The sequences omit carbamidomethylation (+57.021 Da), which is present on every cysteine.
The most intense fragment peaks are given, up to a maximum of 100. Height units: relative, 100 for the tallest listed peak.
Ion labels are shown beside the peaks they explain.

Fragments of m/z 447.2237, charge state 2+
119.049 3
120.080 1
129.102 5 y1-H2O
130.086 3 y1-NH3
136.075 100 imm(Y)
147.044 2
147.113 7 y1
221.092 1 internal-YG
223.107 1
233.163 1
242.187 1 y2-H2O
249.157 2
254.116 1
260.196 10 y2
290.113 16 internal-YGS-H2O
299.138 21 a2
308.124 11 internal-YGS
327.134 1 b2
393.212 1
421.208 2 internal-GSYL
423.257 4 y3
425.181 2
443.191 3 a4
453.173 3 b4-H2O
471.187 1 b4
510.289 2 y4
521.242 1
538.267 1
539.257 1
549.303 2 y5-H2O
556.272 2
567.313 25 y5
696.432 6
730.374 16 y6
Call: YYGSYLK - secure
Mass error: -0.2 ppm | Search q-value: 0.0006 | Observed mass: 892.433 Da | Stretches of unproven order: none

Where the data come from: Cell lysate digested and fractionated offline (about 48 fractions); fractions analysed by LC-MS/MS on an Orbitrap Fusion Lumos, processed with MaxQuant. Protein cleavage by trypsin. Run on Orbitrap Fusion Lumos.